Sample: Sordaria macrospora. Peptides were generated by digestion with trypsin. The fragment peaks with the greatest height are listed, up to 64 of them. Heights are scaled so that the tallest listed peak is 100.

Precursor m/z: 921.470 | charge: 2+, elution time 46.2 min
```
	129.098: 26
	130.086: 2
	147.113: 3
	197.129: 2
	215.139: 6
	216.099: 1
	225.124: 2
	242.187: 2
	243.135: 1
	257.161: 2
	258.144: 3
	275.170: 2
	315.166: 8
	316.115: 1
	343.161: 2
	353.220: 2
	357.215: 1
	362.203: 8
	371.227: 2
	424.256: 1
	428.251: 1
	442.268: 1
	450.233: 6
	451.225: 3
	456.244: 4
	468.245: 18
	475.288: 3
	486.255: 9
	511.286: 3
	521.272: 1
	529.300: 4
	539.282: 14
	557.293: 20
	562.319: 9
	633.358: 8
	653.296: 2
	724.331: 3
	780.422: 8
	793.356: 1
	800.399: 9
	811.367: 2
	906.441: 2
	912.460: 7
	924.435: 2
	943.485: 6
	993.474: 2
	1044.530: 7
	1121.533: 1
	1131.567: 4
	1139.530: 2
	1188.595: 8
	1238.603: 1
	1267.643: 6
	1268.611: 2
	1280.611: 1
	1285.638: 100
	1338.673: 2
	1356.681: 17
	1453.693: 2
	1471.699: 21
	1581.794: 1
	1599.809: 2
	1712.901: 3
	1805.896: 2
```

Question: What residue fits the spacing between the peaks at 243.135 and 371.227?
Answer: Here the gap is 128.092, a match for lysine (K) with its residue mass of 128.095.

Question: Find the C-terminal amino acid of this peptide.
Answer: Residue: lysine (K).

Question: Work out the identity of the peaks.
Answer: 147.11 y1+ +K; 275.17 y2+ +Q; 362.20 y3+ +S; 475.29 y4+ +L; 562.32 y5+ +S; 633.36 y6+ +A; 780.42 y7+ +F; 943.49 y8+ +Y; 1044.53 y9+ +T; 1131.57 y10+ +S; 1188.60 y11+ +G; 1285.64 y12+ +P; 1356.68 y13+ +A; 1471.70 y14+ +D; 1599.81 y15+ +K; 800.40 y15++; 1712.90 y16+ +L; 243.14 b2+ +EL; 371.23 b3+ +K; 486.26 b4+ +D; 557.29 b5+ +A; 450.23 b9++; 1280.61 b12+ +YFA; 130.09 y1-NH3+; 257.16 y2-H2O+; 258.14 y2-NH3+; 1267.64 y12-H2O+; 1268.61 y12-NH3+; 1338.67 y13-H2O+; 1453.69 y14-H2O+; 1581.79 y15-H2O+; 225.12 b2-H2O+; 353.22 b3-H2O+; 468.25 b4-H2O+; 539.28 b5-H2O+; 215.14 a2+; 529.30 a5+; 912.46 precursor-H2O++; 216.10 internal SQ; 242.19 internal LK; 315.17 internal KDA; 343.16 internal PGST; 357.22 internal LKD; 428.25 internal LKDA; 653.30 internal PGSTYF

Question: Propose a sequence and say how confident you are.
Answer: ELKDAPGSTYFASLSQK
Certainty: 0.99

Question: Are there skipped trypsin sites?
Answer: 1 missed: after K3.